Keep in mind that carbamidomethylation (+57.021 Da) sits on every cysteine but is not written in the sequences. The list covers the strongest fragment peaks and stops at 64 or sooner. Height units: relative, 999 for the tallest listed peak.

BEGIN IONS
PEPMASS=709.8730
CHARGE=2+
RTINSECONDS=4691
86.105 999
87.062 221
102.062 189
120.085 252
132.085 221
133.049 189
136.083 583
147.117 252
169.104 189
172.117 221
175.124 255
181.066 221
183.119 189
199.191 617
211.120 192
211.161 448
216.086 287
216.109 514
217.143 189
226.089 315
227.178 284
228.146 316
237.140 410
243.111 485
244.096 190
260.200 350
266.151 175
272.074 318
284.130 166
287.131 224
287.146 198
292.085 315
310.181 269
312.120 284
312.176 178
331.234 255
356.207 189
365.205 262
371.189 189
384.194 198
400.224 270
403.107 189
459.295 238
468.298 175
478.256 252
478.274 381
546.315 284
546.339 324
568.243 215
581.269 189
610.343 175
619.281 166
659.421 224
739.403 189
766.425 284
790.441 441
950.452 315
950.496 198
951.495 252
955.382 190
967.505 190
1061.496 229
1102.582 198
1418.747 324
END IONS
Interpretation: LLNQCMLSQALK
Conf.: 65%
Alternatives: LINQCMLSQALK (confidence 35%)
Precursor neutral mass: 1417.731 Da
Assignments for the leading candidate: {"147.117": "y1", "199.191": "a2", "227.178": "b2", "260.200": "y2", "331.234": "y3", "459.295": "y4", "546.315": "y5", "659.421": "y6", "790.441": "y7", "950.496": "y8", "1061.496": "y9-NH3"}

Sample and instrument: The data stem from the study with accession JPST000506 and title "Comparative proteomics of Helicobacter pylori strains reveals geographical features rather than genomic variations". The sample: organism: Helicobacter pylori. The proteins had been digested by trypsin.